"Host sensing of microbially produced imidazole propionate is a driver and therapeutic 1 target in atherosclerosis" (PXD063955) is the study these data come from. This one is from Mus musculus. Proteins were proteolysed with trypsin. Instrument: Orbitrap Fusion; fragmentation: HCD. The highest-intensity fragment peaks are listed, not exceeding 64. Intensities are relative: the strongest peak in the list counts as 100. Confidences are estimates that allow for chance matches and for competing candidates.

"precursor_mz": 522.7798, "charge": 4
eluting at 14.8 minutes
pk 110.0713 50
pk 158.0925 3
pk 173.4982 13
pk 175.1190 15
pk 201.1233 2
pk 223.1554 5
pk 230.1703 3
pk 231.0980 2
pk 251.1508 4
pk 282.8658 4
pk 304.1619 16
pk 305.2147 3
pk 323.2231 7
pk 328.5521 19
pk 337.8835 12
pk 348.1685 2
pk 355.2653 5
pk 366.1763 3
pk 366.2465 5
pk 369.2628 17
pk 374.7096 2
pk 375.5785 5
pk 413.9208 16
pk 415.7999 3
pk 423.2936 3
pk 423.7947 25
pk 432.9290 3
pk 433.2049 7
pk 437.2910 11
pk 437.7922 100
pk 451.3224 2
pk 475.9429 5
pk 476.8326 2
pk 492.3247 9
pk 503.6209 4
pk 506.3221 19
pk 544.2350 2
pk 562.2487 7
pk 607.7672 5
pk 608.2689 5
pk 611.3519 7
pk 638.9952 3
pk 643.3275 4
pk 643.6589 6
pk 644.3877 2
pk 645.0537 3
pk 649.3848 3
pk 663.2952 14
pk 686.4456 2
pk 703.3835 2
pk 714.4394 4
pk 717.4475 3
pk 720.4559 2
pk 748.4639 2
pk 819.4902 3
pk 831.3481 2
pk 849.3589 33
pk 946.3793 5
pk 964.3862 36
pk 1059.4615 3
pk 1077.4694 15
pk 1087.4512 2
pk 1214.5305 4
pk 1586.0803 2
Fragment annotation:
mz,ion
110.07,H immonium
158.09,y1-NH3
175.12,y1
223.16,int. HL-CO
231.10,int. ET
251.15,int. HL
304.16,y2
305.21,tag ion
337.88,b3 3+
366.18,int. HLD
369.26,b1 2+
375.58,b4 3+
413.92,b5 3+
432.93,b6 3+
433.20,y3
437.79,b2 2+
475.94,b7 3+
506.32,b3 2+
544.24,y4-H2O
562.25,y4
607.77,y10 2+
608.27,y10 2+ isotope
663.30,y5
831.35,y7-H2O
849.36,y7
946.38,y8-H2O
964.39,y8
1059.46,y9-H2O
1077.47,y9
1214.53,y10
Putative peptide: (+304.21)-K(+304.21)HHLDGETEEER
Match confidence: 0.99
Chemical formula: C76[13C]14H144N22[15N]4O30 | Calculated mass: 2087.0893 Da | Mass error: +0.4 ppm | Intensity explained: 71% | Protein match: Glutathione S-transferase Mu 1 (Gstm1, P10649)